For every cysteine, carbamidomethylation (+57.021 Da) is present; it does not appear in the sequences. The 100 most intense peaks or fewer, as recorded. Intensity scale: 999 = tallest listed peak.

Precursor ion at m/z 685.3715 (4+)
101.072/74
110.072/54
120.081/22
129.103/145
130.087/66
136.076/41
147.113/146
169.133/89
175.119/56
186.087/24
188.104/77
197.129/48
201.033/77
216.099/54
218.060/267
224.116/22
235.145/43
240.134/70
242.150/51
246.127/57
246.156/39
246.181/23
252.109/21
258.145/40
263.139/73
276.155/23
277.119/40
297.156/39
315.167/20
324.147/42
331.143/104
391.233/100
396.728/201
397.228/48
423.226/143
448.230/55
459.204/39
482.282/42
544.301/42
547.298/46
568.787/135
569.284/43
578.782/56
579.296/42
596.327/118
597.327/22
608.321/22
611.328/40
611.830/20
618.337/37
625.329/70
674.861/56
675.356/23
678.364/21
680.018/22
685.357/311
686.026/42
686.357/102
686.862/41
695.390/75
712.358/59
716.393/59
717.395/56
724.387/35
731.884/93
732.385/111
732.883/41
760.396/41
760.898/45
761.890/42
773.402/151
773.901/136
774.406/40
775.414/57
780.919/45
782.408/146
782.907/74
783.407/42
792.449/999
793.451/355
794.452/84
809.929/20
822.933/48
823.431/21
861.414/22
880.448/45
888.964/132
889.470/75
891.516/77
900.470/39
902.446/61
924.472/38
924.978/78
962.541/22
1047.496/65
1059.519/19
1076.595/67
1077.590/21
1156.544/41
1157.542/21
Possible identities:
- GCIQISSRPHIVNTVNAVPVNHVAR (high)
Elemental formula: C117H196N40O34S
Monoisotopic mass: 2737.4558 Da
Precursor mass error: +0.4 ppm
Explained intensity: 67%
Bond coverage: 18 of 24
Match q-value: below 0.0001
Source protein: Alpha-aminoadipate reductase (lys-3, Q1K933)
Position in protein: 981-1005
Species: Neurospora crassa
Labelled peaks: 175.12 is y1+, 246.16 is y2+, 482.28 is y4+, 596.33 is y5+, 695.39 is y6+, 792.45 is y7+, 396.73 is y7++, 891.52 is y8+, 1076.60 is y10+, 218.06 is b2+, 331.14 is b3+, 459.20 is b4+, 902.45 is b8+, 568.79 is b10++, 625.33 is b11++, 674.86 is b12++, 731.88 is b13++, 782.41 is b14++, 888.96 is b16++, 924.47 is b17++, 579.30 is y5-NH3+, 678.36 is y6-NH3+, 775.41 is y7-NH3+, 773.40 is b14-H2O++, 822.93 is b15-H2O++, 880.45 is b16-NH3++, 169.13 is int. VP-CO, 186.09 is int. NA, 188.10 is int. NT-CO, 197.13 is int. VP, 216.10 is int. NT, 224.12 is int. NH-CO, 242.15 is int. IQ, 252.11 is int. NH, 297.16 is int. VNT-H2O, 315.17 is int. VNT, 448.23 is int. PVNH, 547.30 is int. PVNHV, 618.34 is int. PVNHVA, 101.07 is Q immonium, 110.07 is H immonium, 397.23 is y7++ M+1, 569.28 is b10++ M+1, 597.33 is y5+ M+1, 732.39 is b13++ M+1, 732.88 is b13++ M+2, 773.90 is b14-H2O++ M+1, 774.41 is b14-H2O++ M+2, 782.91 is b14++ M+1, 783.41 is b14++ M+2, 793.45 is y7+ M+1, 794.45 is y7+ M+2, 823.43 is b15-H2O++ M+1, 889.47 is b16++ M+1, 924.98 is b17++ M+1, 1077.59 is y10+ M+1

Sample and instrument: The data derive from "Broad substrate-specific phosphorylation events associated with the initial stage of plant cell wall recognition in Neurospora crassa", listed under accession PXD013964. Taxonomy: Neurospora crassa. The sample: strain: FGSC 2489; genotype: wild type; medium: Vogel's salts, pre-grown on 2% sucrose; treatment: D-galacturonic acid + L-rhamnose; dose: 1 mM each; time: 2 minute. Proteins were subjected to digestion with trypsin. Data were collected on Q Exactive.